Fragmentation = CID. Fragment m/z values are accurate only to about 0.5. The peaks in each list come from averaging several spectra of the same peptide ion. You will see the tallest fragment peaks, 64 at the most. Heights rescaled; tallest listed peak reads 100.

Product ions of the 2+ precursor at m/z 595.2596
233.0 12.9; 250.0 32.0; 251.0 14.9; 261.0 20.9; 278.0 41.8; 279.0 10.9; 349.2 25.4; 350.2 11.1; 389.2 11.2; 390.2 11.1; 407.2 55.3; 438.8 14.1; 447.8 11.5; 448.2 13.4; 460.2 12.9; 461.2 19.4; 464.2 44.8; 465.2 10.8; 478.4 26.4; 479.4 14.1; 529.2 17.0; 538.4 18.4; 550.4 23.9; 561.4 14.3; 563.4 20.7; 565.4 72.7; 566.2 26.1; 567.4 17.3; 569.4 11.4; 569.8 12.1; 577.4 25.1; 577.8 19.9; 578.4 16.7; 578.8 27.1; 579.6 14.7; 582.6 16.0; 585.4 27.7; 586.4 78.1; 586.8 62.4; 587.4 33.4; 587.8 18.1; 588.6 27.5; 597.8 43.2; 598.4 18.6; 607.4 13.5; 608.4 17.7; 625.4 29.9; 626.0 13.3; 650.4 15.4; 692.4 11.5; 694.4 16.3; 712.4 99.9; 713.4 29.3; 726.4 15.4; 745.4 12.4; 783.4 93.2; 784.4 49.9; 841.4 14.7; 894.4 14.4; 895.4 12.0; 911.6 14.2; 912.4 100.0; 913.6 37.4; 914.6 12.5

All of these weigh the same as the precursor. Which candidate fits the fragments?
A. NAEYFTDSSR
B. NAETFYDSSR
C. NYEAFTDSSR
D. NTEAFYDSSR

(C)
How many b and y ions match? 9 for A, 6 for B, 13 for C and 6 for D.

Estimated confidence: almost certain
Fragment assignments:
- y3, 349.2
- b3-H2O, 389.2
- b3, 407.2
- b4-H2O, 460.2
- b4-NH3, 461.2
- y4, 464.2
- y4+i, 465.2
- y9(2+), 538.4
- y5, 565.4
- precursor-H2O(2+), 586.4
- y6-H2O, 694.4
- y6, 712.4
- y6+i, 713.4
- b6, 726.4
- y7, 783.4
- y7+i, 784.4
- b7, 841.4
- y8-H2O, 894.4
- y8, 912.4
- y8+i, 913.6